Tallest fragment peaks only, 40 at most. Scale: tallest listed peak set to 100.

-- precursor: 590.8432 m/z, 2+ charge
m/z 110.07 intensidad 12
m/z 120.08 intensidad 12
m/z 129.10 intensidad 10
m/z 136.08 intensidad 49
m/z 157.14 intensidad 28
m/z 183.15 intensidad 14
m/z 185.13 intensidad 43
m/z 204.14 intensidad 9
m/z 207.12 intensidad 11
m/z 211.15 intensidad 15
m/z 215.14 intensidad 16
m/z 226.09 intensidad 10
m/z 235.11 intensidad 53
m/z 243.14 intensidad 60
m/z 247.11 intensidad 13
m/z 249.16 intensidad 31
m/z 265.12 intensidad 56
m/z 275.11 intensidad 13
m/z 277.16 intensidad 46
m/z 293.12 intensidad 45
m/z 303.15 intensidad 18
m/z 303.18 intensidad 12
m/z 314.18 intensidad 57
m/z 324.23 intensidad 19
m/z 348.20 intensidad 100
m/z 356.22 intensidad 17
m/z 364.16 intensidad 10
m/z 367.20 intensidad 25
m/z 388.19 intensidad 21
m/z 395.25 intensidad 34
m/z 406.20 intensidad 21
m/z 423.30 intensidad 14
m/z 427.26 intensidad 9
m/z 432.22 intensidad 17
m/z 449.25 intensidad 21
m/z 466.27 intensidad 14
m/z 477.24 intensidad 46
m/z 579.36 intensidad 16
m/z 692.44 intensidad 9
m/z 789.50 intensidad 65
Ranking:
- EYVPLLVYGK (almost certain)
Modified residues: none
Formula: C58H89N11O15
Calculated monoisotopic mass: 1179.6540 Da
Explained intensity: 37%
Bonds covered: 7 of 9
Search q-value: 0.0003
Species: Brochothrix thermosphacta
Precursor neutral mass: 1179.672 Da
Residues whose order the peaks leave open: E1-Y2, G9-K10
Interpreted peaks:
204.14 → y2
367.20 → y3
466.27 → y4
579.36 → y5
692.44 → y6
789.50 → y7
395.25 → y7^2
293.12 → b2
129.10 → y1-18
449.25 → y4-17
275.11 → b2-18
265.12 → a2
324.23 → PLL internal
423.30 → VPLL internal
136.08 → immonium Y

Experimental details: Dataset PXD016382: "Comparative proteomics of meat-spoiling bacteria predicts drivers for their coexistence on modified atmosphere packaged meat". Recorded for this sample: material: bacterial cells; medium: meat simulation medium; time: exponential growth phase. The peptides come from proteins digested with trypsin. Spectra were acquired by HCD fragmentation; the instrument was Q Exactive HF-X.